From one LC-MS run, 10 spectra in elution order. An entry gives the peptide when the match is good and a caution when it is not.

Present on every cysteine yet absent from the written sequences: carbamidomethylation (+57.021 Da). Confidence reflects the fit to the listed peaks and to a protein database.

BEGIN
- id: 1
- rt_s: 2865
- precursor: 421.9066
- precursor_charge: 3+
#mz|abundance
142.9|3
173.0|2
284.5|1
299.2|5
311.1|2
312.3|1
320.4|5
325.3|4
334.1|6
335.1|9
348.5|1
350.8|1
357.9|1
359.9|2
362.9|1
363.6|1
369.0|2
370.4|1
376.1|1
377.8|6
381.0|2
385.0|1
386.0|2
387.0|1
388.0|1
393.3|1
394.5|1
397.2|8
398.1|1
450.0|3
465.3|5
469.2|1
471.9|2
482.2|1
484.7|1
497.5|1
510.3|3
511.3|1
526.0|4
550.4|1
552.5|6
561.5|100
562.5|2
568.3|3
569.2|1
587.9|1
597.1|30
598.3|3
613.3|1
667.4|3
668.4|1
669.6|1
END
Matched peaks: 142.9 b2, 299.2 y5^2, 325.3 b7-18^2, 334.1 b7^2, 377.8 b8^2, 397.2 y3, 398.1 y3 iso1, 510.3 y4, 511.3 y4 iso1, 526.0 y9^2, 561.5 y10^2, 568.3 b6, 569.2 b6 iso1, 597.1 y11^2 or y5, 667.4 b7, 668.4 b7 iso1
ID: AAARPTVSIYSK
Reliability: firm, 99%
Modifications: none; Mass error: -0.2 ppm; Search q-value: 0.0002; Taxon: Schizosaccharomyces pombe; Measured neutral mass: 1262.698 Da

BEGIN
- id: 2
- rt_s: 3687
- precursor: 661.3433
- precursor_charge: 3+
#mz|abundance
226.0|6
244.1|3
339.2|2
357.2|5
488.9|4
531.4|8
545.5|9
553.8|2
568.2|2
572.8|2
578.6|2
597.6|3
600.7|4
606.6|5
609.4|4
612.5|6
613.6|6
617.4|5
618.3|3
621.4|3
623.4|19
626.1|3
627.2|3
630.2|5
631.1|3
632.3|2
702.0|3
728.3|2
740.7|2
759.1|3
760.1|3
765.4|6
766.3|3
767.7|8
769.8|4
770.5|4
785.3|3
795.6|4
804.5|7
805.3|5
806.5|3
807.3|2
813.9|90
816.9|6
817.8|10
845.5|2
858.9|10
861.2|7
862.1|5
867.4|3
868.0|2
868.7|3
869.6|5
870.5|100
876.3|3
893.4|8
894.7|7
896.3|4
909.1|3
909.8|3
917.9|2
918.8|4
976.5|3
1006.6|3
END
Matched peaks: 244.1 b2, 357.2 b3, 545.5 b10^2 or b5, 623.4 y16^3, 765.4 y6, 766.3 y6 iso1, 858.9 b15-17^2 or b15-18^2, 893.4 y7, 976.5 b9, 1006.6 y8
ID: DKISTRGFAIQCRVTTE
Reliability: firm, 99%
Modifications: only the fixed ones; Mass error: +1.5 ppm; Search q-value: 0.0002; Taxon: Schizosaccharomyces pombe; Measured neutral mass: 1981.008 Da

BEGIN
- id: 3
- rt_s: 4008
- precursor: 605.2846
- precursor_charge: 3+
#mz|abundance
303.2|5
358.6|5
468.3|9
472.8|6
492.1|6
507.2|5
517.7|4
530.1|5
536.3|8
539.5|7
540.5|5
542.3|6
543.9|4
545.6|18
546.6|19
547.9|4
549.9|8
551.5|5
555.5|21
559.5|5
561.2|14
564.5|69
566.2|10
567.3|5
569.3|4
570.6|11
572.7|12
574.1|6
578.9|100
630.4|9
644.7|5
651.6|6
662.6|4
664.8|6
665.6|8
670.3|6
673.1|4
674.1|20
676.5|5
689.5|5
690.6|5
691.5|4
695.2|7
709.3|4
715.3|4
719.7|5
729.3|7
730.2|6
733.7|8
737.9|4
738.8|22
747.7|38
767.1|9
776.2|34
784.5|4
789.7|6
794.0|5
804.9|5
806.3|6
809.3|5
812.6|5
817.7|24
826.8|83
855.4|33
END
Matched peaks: 468.3 y5, 566.2 b10^2 or b5-18, 570.6 b16^3, 630.4 b11^2, 674.1 b12^2, 747.7 b13^2, 776.2 b14^2, 784.5 b7, 826.8 b15^2, 855.4 b16^2
ID: DAKRLSICGEESFGTGS
Reliability: firm, 99%
Modifications: only the fixed ones; Mass error: +0.4 ppm; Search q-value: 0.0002; Taxon: Schizosaccharomyces pombe; Measured neutral mass: 1812.832 Da

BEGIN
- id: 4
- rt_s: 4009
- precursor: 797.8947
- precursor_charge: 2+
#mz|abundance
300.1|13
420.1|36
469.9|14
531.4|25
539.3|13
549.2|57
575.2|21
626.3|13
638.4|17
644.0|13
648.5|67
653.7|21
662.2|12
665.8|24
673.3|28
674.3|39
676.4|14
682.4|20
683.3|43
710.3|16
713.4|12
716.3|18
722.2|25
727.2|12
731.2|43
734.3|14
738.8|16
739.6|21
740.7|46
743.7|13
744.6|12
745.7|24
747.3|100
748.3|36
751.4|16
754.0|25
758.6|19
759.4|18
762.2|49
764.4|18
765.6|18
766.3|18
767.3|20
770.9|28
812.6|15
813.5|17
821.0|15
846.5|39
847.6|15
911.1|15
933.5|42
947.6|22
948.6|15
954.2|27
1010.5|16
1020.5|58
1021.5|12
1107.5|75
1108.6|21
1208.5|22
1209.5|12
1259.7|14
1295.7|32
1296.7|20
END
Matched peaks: 300.1 b3, 420.1 y4, 549.2 y5, 575.2 b6, 648.5 y13^2, 662.2 b7, 740.7 y15^2, 747.3 y7, 748.3 y7 iso1, 846.5 y8, 847.6 y8 iso1, 933.5 y9, 1020.5 y10, 1021.5 y10 iso1, 1107.5 y11, 1108.6 y11 iso1, 1208.5 y12, 1209.5 y12 iso1, 1295.7 y13, 1296.7 y13 iso1
ID: DLASTSSSVVVESGEK
Reliability: firm, 99%
Modifications: none; Mass error: +0.9 ppm; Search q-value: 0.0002; Taxon: Schizosaccharomyces pombe; Measured neutral mass: 1593.775 Da

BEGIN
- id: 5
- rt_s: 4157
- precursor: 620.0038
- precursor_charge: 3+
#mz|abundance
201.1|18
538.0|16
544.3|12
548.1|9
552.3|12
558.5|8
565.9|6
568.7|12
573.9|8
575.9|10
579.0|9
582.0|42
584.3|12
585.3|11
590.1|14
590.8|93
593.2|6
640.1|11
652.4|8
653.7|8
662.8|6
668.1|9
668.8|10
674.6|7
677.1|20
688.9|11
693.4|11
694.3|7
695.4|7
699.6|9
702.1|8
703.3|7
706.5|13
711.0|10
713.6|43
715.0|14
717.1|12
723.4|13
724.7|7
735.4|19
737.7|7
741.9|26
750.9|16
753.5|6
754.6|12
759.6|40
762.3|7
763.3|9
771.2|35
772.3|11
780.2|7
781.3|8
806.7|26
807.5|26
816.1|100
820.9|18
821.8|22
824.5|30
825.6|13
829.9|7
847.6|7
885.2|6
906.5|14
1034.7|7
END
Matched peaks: 201.1 a2 or y2-17, 544.3 y13^3, 568.7 b9^2, 582.0 y14^3, 702.1 y11^2, 723.4 y6, 820.9 b13^2, 824.5 y7, 825.6 y7 iso1, 885.2 b14^2, 906.5 b7, 1034.7 b8
ID: DILNRFFKTGRYEKA
Reliability: firm, 99%
Modifications: none; Mass error: -0.1 ppm; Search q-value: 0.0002; Taxon: Schizosaccharomyces pombe; Measured neutral mass: 1856.990 Da

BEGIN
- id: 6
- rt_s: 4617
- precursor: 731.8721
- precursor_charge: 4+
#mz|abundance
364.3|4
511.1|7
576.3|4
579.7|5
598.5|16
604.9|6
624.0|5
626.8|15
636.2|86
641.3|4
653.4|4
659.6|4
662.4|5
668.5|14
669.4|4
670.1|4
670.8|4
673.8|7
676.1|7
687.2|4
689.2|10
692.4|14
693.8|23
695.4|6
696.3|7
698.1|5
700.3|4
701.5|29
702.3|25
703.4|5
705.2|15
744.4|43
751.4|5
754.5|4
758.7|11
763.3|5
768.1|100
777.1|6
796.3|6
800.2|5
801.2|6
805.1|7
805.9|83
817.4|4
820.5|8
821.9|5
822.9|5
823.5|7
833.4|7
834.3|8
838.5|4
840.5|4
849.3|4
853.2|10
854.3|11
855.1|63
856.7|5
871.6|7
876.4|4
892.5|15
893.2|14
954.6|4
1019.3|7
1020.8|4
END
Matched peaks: 364.3 y3, 511.1 y4, 598.5 b17^3, 636.2 b18^3, 668.5 b19^3, 701.5 b20^3, 744.4 b21^3, 768.1 b22^3, 805.9 b23^3, 892.5 b25^3, 1019.3 y9
ID: (+42.01)-SRGRGAASGTKYRMTLGLPVQAIM(+15.99)NCA
Reliability: good, 90%
Lower-ranked matches: (+42.01)-SRGRGAASGTKYRM(+15.99)TLGLPVQAIMNCA (speculative, 5%)
The doubt is over which residue is modified.
Modifications: acetylation on the N-terminus and oxidation on M24; Mass error: +0.5 ppm; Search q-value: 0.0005; Taxon: Schizosaccharomyces pombe; Measured neutral mass: 2923.459 Da

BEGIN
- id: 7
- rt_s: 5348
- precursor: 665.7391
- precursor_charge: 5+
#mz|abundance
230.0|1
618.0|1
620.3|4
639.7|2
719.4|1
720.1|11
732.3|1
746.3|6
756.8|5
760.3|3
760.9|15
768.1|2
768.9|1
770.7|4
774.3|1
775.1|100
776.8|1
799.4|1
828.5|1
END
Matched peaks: 720.1 b6
ID: DLRAYTPGYKFSHWEMKGVPLRLEYGPN
Reliability: tentative, 60%
Lower-ranked matches: something else (tentative, 40%)
Measured neutral mass: 3323.659 Da

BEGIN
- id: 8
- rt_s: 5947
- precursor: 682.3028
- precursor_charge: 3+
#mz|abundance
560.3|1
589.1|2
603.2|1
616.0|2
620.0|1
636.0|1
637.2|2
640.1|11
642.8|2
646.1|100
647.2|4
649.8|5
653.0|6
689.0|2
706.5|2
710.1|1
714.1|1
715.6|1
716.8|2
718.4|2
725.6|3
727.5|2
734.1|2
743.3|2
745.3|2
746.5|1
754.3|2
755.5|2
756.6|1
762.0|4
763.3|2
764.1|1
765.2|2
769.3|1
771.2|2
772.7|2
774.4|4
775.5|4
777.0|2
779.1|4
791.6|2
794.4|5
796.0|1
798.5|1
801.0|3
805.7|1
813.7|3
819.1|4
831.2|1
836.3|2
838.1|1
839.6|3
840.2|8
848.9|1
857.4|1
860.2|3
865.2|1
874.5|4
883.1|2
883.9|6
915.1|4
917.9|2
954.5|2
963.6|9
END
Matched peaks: 743.3 y13^2, 774.4 b14^2, 801.0 y14^2, 840.2 b15^2, 915.1 y16^2, 963.6 b17^2
ID: DTDLDGIEKGFREAMSCT
Reliability: good, 90%
Modifications: only the fixed ones; Mass error: -0.6 ppm; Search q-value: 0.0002; Taxon: Schizosaccharomyces pombe; Measured neutral mass: 2043.887 Da

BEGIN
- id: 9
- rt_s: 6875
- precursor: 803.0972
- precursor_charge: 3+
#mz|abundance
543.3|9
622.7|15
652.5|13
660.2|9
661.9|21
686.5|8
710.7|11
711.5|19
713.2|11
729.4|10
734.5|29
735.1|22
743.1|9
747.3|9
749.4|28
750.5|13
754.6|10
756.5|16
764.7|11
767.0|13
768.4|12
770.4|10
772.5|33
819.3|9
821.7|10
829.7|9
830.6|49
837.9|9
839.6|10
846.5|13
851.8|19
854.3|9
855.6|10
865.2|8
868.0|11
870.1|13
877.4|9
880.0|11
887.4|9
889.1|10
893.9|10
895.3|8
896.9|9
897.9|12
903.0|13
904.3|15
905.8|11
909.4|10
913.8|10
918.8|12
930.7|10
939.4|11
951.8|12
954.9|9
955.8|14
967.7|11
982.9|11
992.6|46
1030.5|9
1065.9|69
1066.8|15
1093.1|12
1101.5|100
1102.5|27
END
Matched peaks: 652.5 y6, 749.4 y7, 750.5 y7 iso1, 756.5 b14^2, 1065.9 b19^2, 1101.5 b20^2
ID: DLRLGVQSISLTNNFPKVFAMG
Reliability: good, 90%
Modifications: none; Mass error: -1.3 ppm; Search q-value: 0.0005; Taxon: Schizosaccharomyces pombe; Measured neutral mass: 2406.270 Da

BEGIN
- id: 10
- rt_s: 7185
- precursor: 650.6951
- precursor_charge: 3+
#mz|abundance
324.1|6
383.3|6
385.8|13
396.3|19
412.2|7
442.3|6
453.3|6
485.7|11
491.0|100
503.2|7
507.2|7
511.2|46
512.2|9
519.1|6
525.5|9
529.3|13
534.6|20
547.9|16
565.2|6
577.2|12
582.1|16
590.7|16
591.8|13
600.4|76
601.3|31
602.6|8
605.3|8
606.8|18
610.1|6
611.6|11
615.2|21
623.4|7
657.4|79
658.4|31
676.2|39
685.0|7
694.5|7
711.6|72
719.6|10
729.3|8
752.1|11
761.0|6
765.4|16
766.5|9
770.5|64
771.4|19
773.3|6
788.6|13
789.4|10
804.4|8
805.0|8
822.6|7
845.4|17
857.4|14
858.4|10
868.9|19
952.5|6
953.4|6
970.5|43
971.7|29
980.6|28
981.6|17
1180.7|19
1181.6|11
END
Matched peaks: 385.8 y7^2, 412.2 b4-18, 442.3 y8^2, 485.7 b9^2, 491.0 y9^2, 503.2 y4, 511.2 b5-18, 525.5 b10-18^2, 529.3 b5, 534.6 b10^2, 590.7 b11^2, 600.4 y5 or b6, 611.6 y11^2, 657.4 y6, 658.4 y6 iso1, 676.2 y12^2 or b13^2, 711.6 y13^2, 729.3 b7, 752.1 y14-18^2, 761.0 y14^2, 770.5 y7, 771.4 y7 iso1, 788.6 b15^2, 804.4 y15^2, 845.4 b16^2, 857.4 b8, 868.9 y16^2, 952.5 b9-18, 953.4 b9-17, 970.5 b9, 980.6 y9, 981.6 y9 iso1, 1180.7 b11, 1181.6 b11 iso1
ID: DVQSVAEQLPILGPKIGW
Reliability: firm, 99%
Modifications: none; Mass error: +0.6 ppm; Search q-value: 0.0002; Taxon: Schizosaccharomyces pombe; Measured neutral mass: 1949.063 Da

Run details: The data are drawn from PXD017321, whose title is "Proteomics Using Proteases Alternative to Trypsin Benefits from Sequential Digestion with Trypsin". The analysed material came from Schizosaccharomyces pombe OY26. Conditions of this sample: strain: oy26; material: whole cell lysate; extract: in-gel digest with AspN. The proteins had been digested by Asp-N. The instrument was LTQ Orbitrap Elite, and the fragmentation method was CID. MS2 resolution: low (0.5 m/z tolerance).